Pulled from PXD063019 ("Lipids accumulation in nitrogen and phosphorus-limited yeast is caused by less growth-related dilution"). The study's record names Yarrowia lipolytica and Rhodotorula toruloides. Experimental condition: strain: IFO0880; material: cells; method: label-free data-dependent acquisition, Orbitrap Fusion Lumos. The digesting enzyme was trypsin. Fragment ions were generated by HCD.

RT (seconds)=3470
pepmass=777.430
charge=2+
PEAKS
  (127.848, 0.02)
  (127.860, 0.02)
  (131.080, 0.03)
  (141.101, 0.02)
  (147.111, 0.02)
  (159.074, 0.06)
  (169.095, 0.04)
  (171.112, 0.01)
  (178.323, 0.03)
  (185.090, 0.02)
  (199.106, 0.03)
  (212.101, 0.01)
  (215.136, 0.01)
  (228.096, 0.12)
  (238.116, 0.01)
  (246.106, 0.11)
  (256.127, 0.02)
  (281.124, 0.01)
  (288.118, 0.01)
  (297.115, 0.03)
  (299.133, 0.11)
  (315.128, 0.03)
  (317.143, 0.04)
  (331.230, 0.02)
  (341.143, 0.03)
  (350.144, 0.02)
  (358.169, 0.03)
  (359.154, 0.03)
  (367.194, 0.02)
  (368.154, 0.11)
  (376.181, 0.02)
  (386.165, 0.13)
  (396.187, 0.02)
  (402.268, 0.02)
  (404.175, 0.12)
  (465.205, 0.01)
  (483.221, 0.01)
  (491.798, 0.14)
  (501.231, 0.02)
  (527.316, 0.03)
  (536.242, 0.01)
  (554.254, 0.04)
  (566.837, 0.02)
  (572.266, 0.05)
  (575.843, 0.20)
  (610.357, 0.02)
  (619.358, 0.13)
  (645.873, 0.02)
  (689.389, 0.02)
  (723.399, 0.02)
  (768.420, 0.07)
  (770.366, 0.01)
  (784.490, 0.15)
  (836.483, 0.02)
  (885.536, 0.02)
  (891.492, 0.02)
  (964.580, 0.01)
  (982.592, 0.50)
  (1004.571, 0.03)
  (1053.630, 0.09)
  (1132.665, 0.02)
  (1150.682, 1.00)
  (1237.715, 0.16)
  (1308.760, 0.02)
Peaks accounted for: 147.111 (y1 +K) | 331.230 (y3 +AL) | 402.268 (y4 +A) | 784.490 (y8) | 885.536 (y9 +T) | 982.592 (y10 +P) | 491.798 (y10^2) | 1053.630 (y11 +A) | 527.316 (y11^2) | 1150.682 (y12 +P) | 575.843 (y12^2) | 1237.715 (y13 +S) | 619.358 (y13^2) | 1308.760 (y14 +A) | 159.074 (b2 +SA) | 246.106 (b3 +S) | 317.143 (b4 +A) | 404.175 (b5 +S) | 501.231 (b6 +P) | 572.266 (b7 +A) | 770.366 (b9 +PT) | 964.580 (y10-H2O) | 1132.665 (y12-H2O) | 566.837 (y12-H2O^2) | 610.357 (y13-H2O^2) | 645.873 (y14-H2O^2) | 689.389 (y15-H2O^2) | 228.096 (b3-H2O) | 299.133 (b4-H2O) | 386.165 (b5-H2O) | 483.221 (b6-H2O) | 554.254 (b7-H2O) | 131.080 (a2) | 376.181 (a5) | 768.420 (prec-H2O^2) | 141.101 (int PA-CO) | 169.095 (int PA) | 171.112 (int PT-CO) | 185.090 (int SP) | 199.106 (int PT) | 215.136 (int TL) | 238.116 (int ASP-H2O) | 256.127 (int ASP) | 367.194 (int PAPT)
Candidate sequences:
* SASASPAPTPATLAALK (99%)
Chemical formula: C68H116N18O23
Calculated monoisotopic mass: 1552.8461 Da
Bond coverage: 11 of 16
Neutral mass: 1552.845 Da
Termini: one end was not made by the enzyme
Order not shown by the fragments: S1-A2, P10-L13, A15-L16